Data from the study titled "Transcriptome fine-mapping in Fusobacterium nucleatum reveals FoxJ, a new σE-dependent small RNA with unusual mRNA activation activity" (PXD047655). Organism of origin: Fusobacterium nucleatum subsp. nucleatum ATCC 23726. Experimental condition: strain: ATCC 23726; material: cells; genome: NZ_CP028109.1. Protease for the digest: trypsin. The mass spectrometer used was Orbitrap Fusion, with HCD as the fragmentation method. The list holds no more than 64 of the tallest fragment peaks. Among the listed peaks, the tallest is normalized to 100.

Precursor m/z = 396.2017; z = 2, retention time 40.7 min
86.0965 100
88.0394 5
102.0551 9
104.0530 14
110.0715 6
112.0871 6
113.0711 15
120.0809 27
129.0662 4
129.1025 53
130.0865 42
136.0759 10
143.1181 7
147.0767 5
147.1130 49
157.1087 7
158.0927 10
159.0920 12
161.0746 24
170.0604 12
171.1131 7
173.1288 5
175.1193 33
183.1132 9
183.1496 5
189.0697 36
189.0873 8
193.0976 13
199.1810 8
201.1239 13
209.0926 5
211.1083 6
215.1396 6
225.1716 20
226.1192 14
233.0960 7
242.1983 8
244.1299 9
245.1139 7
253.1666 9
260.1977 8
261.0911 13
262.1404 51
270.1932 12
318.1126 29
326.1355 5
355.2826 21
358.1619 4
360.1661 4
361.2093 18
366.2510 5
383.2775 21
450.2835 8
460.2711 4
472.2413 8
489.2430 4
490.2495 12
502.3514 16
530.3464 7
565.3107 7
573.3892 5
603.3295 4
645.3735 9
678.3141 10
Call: LGMEVDK
Confidence: confident
Chemical formula: C33H58N8O12S | Calculated mass: 790.3895 Da | Cleavages seen: 6 of 6 | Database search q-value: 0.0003 | Protein: RNA polymerase sigma factor SigA (rpoD, D5RBS4) | Location: 292-298 | Taxon: Fusobacterium nucleatum | Order not fixed by the main ion series: none
Fragment matches: 86.0965 imm. L/I, 88.0394 imm. D, 102.0551 imm. E, 104.0530 imm. M, 129.1025 y1-H2O, 130.0865 y1-NH3, 143.1181 a2, 147.1130 y1, 171.1131 b2, 244.1299 y2-H2O, 245.1139 y2-NH3, 262.1404 y2, 318.1126 int(GME), 361.2093 y3, 472.2413 y4-H2O, 490.2495 y4, 678.3141 y6